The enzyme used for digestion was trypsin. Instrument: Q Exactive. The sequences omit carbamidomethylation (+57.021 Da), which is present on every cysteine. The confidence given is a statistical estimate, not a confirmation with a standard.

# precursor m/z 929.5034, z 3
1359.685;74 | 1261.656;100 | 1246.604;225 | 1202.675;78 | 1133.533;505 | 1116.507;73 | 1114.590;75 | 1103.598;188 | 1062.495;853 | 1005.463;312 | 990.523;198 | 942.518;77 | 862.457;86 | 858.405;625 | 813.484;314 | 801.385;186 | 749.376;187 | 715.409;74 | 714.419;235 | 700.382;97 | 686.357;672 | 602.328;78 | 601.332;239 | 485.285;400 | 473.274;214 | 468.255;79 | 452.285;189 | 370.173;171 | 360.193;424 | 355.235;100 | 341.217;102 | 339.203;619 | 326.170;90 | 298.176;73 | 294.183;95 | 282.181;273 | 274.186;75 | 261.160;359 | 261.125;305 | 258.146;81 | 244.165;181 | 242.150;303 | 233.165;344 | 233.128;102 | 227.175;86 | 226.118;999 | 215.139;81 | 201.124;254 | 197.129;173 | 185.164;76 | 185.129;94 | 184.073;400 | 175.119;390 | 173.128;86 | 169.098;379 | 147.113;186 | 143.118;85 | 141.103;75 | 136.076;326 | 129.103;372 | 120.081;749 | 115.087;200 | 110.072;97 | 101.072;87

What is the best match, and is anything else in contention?
LFEPYVIQIVPQLLAGFGDSNPNVR (0.99)

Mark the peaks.
101.07 is imm Q | 120.08 is imm F | 136.08 is imm Y | 175.12 is y_1 | 185.13 is int. LA | 197.13 is int. VP | 226.12 is int. PQ | 227.18 is int. LL | 233.17 is a_2 | 242.15 is int. IQ | 261.16 is b_2 | 274.19 is y_2 | 339.20 is int. PQL | 341.22 is int. VIQ | 355.24 is int. IQI | 360.19 is int. PYV | 452.29 is int. PQLL | 468.26 is y_4-NH3 | 473.27 is int. PYVI | 485.29 is y_4 | 601.33 is int. PYVIQ | 686.36 is y_6 | 714.42 is int. PYVIQI | 749.38 is b_6 | 801.39 is y_7 | 858.41 is y_8 | 862.46 is b_7 | 990.52 is b_8 | 1005.46 is y_9 | 1062.50 is y_10 | 1103.60 is b_9 | 1116.51 is y_11-NH3 | 1133.53 is y_11 | 1202.68 is b_10 | 1246.60 is y_12 | 1359.69 is y_13